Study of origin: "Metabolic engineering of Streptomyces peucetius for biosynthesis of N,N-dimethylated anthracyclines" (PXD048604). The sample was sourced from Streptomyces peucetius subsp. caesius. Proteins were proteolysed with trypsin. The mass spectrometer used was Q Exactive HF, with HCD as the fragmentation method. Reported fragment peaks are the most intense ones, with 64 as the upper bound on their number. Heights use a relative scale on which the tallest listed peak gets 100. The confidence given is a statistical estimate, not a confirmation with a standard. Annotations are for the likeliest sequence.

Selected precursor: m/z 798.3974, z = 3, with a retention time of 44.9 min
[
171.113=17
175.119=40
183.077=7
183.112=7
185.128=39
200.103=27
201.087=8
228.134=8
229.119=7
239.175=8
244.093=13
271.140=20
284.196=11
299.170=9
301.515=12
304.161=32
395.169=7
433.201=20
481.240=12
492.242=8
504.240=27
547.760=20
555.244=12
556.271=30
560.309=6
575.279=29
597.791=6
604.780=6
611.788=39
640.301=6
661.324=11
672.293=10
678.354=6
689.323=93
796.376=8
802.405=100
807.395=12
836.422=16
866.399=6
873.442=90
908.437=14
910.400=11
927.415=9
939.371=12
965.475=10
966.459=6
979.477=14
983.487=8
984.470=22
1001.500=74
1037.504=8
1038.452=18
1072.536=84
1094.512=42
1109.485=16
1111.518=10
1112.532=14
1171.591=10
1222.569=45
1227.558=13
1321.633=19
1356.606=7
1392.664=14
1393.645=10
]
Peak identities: 802.405: y7 | 689.323: y6 | 873.442: y8 | 1072.536: y10 | 1001.500: y9 | 1222.569: b11 | 1094.512: b10 | 175.119: y1 | 611.788: b11^2+ | 185.128: b2 | 304.161: y2 | 575.279: y5 | 200.103: AQ internal | 504.240: y4 | 984.470: y9-NH3 | 271.140: AQA internal | 547.760: b10^2+ | 433.201: y3 | 1321.633: b12 | 908.437: b8 | 979.477: b9 | 1392.664: b13 | 244.093: DQ internal | 481.240: b9-H2O^2+ | 807.395: b7 | 661.324: b12^2+ | 284.196: b3 | 1171.591: y11 | 672.293: y6-NH3 | 299.170: QVA internal | 228.134: QV internal | 796.376: b15^2+ | 492.242: y9-H2O^2+ | 201.087: AE internal | 983.487: y9-H2O | 183.077: AE-H2O internal | 395.169: EQH internal | 229.119: VE internal | 678.354: b6
Shortlist:
1) IAVEQHETADQVAQAINAAEER	firm, 99%
Modified residues: none
Elemental formula: C99H161N31O38
Precursor mass error: +3.5 ppm
Backbone bonds with an ion: 18 of 21
Stretches of unproven order: I1-A2, E4-H6
Probable second peptide in the scan: VAAEDFEFEGQSIR, 2+, precursor 799.38. Ions: 171.113: b2 | 836.422: y7 | 1112.532: y9 | 1227.558: y10 | 1356.606: y11